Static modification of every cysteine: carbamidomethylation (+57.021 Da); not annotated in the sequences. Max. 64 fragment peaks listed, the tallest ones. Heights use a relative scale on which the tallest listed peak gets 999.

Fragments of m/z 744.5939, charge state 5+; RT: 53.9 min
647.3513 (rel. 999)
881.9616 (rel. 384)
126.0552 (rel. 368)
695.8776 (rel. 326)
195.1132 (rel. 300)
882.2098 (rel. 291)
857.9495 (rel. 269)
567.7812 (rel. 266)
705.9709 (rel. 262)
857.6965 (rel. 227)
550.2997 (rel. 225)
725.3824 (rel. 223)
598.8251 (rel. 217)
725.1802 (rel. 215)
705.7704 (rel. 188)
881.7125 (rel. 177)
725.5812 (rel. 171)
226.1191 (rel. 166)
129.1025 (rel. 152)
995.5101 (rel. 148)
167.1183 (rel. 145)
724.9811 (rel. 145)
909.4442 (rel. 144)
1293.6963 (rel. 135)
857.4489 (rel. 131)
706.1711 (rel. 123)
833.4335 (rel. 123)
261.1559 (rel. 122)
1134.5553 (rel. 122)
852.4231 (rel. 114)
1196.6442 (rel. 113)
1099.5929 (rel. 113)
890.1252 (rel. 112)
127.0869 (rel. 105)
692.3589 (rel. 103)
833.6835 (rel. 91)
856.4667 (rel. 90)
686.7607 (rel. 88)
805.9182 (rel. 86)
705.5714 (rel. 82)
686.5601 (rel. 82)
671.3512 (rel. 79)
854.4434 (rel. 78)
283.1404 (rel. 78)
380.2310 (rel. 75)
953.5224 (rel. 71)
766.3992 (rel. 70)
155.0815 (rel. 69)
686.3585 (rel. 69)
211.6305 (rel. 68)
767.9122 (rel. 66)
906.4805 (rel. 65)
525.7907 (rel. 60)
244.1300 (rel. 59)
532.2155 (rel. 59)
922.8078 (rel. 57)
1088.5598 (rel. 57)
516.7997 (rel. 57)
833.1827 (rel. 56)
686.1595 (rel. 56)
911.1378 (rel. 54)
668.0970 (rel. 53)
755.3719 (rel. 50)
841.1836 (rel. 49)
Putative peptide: PPPPPGKPQGPPPQGGNKPQGPPPPGKPQGPPPQGDNK picked at isotope +1
Match confidence: 85%
Chemical formula: C167H257N49O48
Explained intensity: 40%
Bonds covered: 13 of 37
Protein: Basic salivary proline-rich protein 2 (PRB2, P02812)
Taxon: Homo sapiens
Precursor neutral mass: 3717.933 Da (M+1 peak)
Explained peaks: y2 (261.1559); y7 (755.3719); y8 (852.4231); y9 (909.4442); y11 (1134.5553); y11^2+ (567.7812); y16^2+ (805.9182); y17^2+ (854.4434); y20^2+ (995.5101); y27^3+ (890.1252); y35^5+ (686.1595); y36^5+ (705.5714); y37^5+ (724.9811); b2 (195.1132); b10 (953.5224); b11^2+ (525.7907); y1-H2O (129.1025); y2-NH3 (244.1300); a2 (167.1183); y35^5+ isotope (686.3585); y35^5+ 2nd isotope (686.5601); y35^5+ 3rd isotope (686.7607); y36^5+ isotope (705.7704); y36^5+ 2nd isotope (705.9709); y36^5+ 3rd isotope (706.1711); y37^5+ isotope (725.1802); y37^5+ 2nd isotope (725.3824); y37^5+ 3rd isotope (725.5812)

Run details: The sample material stems from Homo sapiens. The sample: material: stimulated saliva; extract: LysC and trypsin digest; method: nano-LC C18 reversed phase, Q Exactive HF, top12 DDA HCD. Method used for fragmentation: HCD.